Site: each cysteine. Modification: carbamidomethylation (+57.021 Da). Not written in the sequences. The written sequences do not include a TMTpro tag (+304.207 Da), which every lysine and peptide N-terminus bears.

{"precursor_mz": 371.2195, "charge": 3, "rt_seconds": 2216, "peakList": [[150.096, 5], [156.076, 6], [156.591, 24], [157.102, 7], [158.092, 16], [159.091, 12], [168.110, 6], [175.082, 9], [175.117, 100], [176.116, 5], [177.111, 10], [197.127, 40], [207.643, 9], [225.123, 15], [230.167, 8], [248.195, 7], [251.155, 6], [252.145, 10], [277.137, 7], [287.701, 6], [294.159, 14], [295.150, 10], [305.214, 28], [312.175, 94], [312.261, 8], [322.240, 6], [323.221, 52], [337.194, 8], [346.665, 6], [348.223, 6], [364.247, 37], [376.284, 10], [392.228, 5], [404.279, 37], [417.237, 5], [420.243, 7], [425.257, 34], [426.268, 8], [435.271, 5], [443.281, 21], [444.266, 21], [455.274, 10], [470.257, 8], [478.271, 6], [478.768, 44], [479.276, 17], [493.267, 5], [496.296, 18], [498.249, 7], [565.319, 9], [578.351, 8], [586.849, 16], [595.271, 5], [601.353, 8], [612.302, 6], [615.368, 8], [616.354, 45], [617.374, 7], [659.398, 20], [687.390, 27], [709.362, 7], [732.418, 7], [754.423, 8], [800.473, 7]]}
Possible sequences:
1) VPEGLHR | 0.95
Calculated mass: 1110.6470 Da; Share of listed intensity explained: 39%; Backbone bonds with an ion: 4 of 6; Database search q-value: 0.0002
Identified fragments:
175.117: y1+
312.175: y2+
156.591: y2++
425.257: y3+
404.279: b1+
687.390: b4+
800.473: b5+
158.092: y1-NH3+
295.150: y2-NH3+
376.284: a1+
659.398: a4+
305.214: whole tag

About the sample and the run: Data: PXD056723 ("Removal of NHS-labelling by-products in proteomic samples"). The study's record names Homo sapiens and Bos taurus. Recorded for this sample: strain: Expi293; material: cell line tryptic peptides; treatment: Tris quench. Protease for the digest: trypsin. The fragmentation method was HCD, and the measurements were made on Orbitrap Ascend.